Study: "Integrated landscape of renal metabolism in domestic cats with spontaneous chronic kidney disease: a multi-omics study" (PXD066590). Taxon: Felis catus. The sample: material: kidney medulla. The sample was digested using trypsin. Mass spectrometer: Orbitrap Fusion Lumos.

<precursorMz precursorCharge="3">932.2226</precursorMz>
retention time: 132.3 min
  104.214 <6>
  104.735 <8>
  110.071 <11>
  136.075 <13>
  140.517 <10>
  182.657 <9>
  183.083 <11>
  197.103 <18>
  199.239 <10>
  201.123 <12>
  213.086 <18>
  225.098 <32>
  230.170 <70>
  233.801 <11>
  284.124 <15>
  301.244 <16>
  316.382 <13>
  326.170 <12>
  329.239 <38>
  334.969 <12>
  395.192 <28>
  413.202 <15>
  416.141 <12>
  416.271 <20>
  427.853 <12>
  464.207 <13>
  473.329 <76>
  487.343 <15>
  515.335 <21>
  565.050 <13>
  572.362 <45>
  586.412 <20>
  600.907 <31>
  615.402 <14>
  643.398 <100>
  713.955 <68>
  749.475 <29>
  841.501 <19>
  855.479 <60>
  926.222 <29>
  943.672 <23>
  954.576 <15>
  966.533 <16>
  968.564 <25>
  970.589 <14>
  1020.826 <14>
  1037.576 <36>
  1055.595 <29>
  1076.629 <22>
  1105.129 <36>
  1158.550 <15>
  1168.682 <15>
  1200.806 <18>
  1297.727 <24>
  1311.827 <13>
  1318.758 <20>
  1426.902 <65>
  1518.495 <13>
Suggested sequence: (tmt)-VSVGAPDLSLEAPESGIK(tmt)LPK(tmt) [0.99]
Modifications: a TMT 6/10/11-plex tag on the N-terminus, a TMT 6/10/11-plex tag on K18 and a TMT 6/10/11-plex tag on K21; Formula: C118[13C]12H219N26[15N]3O37; Calculated monoisotopic mass: 2793.6460 Da; Mass error: -0.0 ppm; Share of listed intensity explained: 75%; Cleavages seen: 15 of 20; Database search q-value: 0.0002; Protein match: AHNAK nucleoprotein (AHNAK, A0ABI8ARF9); Protein positions: 5296-5316; Precursor neutral mass: 2793.646 Da; Residues whose order the peaks leave open: P6-D7, P13-E14, S15-I17, P20-K21
Identified fragments: 201.123: int. LS | 213.086: int. PD | 230.170: whole tag | 284.124: int. APD | 301.244: a1 | 326.170: int. PDL | 329.239: b1 | 413.202: int. PDLS | 416.271: b2 | 473.329: y2 | 487.343: a3 | 515.335: b3 | 572.362: b4 | 586.412: y3 | 600.907: y7^2 | 615.402: a5 | 643.398: b5 | 713.955: y9^2 | 749.475: y10^2 | 841.501: int. PESGIK(tmt) | 855.479: b7 | 926.222: precursor-H2O^3 | 943.672: y4 | 968.564: b8 | 970.589: y14^2 | 1037.576: b9-H2O | 1055.595: b9 | 1076.629: y16^2 | 1105.129: b18^2 | 1168.682: b10 | 1200.806: y7 | 1297.727: b11 | 1426.902: y9